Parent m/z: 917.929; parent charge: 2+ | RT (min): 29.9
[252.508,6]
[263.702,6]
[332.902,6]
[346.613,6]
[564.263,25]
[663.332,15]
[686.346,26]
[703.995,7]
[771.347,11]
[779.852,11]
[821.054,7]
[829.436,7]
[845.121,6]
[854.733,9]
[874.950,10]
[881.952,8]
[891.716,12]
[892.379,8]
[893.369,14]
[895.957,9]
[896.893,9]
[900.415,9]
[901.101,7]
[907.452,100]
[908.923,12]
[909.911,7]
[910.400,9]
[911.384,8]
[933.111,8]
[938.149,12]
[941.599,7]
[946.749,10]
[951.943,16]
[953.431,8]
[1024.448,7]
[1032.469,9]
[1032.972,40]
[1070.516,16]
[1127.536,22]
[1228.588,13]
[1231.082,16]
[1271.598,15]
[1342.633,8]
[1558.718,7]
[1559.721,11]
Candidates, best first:
* YISENTGYPFVSSENK (confidence 99%)
Molecular formula: C82H119N19O29 | Cleavages seen: 8 of 15 | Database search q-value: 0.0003 | Protein's organism: Staphylococcus aureus | Precursor neutral mass: 1833.843 Da | Cleavage: one end was not made by the enzyme | Order not shown by the fragments: Y1-I2, S3-E4, P9-F10, S12-K16
Explained peaks: y5 = 564.26, y6 = 663.33, y14-17^2 = 771.35, y14^2 = 779.85, y8 = 907.45, parent-18^2 = 908.92, b8-18 = 910.40, b8-17 = 911.38, y9 = 1070.52, y10 = 1127.54, y11 = 1228.59, b11 = 1271.60, y12 = 1342.63, y14 = 1558.72, y14 13C = 1559.72

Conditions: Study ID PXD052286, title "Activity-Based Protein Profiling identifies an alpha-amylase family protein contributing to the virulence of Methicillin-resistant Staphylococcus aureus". Source species: Staphylococcus aureus. Conditions of this sample: strain: USA300 JE2; material: cells; medium: tryptic soy agar with 100 mM MgCl2; time: 24 h growth; extract: streptavidin enrichment of probe-labelled proteins. Protease used: trypsin. Mass spectrometer LTQ Orbitrap, fragmentation CID.